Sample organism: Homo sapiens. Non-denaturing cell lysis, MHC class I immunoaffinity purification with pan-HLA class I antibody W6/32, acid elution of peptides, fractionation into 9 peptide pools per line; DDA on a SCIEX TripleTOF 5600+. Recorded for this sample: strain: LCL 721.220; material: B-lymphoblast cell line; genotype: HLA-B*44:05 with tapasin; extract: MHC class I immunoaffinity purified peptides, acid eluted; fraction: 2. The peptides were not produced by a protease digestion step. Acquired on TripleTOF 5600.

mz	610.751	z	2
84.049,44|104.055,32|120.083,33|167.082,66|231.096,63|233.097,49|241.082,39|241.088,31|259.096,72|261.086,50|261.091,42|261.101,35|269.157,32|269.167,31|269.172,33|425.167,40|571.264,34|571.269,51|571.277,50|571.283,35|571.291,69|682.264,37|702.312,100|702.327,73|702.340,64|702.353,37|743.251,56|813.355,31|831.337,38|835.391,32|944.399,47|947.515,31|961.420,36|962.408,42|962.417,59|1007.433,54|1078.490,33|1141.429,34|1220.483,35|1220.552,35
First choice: EEMEMTNSHL (0.90)
Chemical formula: C48H77N13O20S2 | Calculated monoisotopic mass: 1219.4849 Da | Backbone bonds with an ion: 4 of 9 | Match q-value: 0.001 | Protein's organism: Homo sapiens | Observed mass: 1219.487 Da
Fragment assignments: 269.157 y2, 571.283 y5, 702.327 y6, 962.408 y8, 259.096 b2, 813.355 y7-18, 944.399 y8-18, 241.082 b2-18, 231.096 a2, 104.055 immonium M